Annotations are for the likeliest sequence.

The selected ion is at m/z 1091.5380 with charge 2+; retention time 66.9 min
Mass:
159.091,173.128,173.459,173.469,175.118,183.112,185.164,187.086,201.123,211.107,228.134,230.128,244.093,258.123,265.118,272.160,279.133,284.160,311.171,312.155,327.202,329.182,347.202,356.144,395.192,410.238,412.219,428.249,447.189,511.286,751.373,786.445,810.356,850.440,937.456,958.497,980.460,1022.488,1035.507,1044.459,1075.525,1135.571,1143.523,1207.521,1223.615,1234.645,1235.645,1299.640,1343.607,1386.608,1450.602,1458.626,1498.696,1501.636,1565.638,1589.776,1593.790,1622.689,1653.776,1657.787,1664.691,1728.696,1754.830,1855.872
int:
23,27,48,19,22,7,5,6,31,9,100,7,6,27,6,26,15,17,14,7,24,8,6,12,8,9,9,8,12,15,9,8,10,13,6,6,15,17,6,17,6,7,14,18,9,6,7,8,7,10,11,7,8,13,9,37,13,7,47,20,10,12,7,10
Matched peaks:
175.118,y1 +R
347.202,y3 +TA
751.373,y7
850.440,y8 +V
1022.488,y10 +GD
1135.571,y11 +L
1653.776,y15
1754.830,y16 +T
1855.872,y17 +T
228.134,b2 +VQ
327.202,b3 +V
428.249,b4 +T
786.445,y8-CH4SO
958.497,y10-CH4SO
1234.645,y12-CH4SO
1589.776,y15-CH4SO
211.107,b2-NH3
410.238,b4-H2O
511.286,b5-H2O
311.171,internal QVT-H2O
329.182,internal QVT
356.144,internal PEE
1235.645,y12-CH4SO iso1
Best match: VQVTTPEEYLGDVM(ox)GSITAR (prob. 0.99)
Modifications: oxidation on M14 | Theoretical neutral mass: 2181.0623 Da | Intensity explained: 43% | Order not fixed by the main ion series: V1-Q2, P6-Y9, G11-D12, M14-I17, T18-A19

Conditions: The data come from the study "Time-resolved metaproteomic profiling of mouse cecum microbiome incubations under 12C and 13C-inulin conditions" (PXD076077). Proteins were proteolysed with trypsin. The measurements used Orbitrap Fusion as the mass spectrometer and HCD for fragmentation.